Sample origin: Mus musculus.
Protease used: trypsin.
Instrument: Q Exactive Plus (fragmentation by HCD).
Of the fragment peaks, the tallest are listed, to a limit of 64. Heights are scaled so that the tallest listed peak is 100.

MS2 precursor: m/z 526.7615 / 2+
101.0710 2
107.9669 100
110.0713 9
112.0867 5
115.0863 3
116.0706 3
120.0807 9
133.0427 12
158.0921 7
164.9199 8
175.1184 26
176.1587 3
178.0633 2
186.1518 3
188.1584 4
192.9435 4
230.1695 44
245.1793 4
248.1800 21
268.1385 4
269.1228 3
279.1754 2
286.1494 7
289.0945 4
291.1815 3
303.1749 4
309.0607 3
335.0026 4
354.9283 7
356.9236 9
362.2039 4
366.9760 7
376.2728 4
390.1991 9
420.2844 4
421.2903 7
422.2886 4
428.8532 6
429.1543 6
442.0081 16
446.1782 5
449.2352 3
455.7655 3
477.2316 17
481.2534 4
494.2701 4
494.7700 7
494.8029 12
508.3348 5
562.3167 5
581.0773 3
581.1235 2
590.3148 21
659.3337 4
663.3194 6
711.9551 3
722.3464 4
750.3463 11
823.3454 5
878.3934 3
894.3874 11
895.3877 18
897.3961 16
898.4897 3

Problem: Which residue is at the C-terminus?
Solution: R, arginine.

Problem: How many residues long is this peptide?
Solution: 7 residues in total.

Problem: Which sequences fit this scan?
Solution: {"(tmt)-C(cam)SIC(cam)GAR": "very strong, 99%"}

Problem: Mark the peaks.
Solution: 112.0867 = imm(R-NH3); 133.0427 = imm(C(cam)); 158.0921 = y1-NH3; 175.1184 = y1; 230.1695 = whole tag; 286.1494 = y3-NH3; 289.0945 = internal-C(cam)GA; 303.1749 = y3; 362.2039 = a1; 390.1991 = b1; 446.1782 = y4-NH3; 449.2352 = a2; 477.2316 = b2; 562.3167 = a3; 590.3148 = b3; 663.3194 = y6; 722.3464 = a4; 750.3463 = b4; 878.3934 = b6

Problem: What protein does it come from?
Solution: B-cell CLL/lymphoma 6 member B protein (Bcl6b, O88282), residues 353 to 359.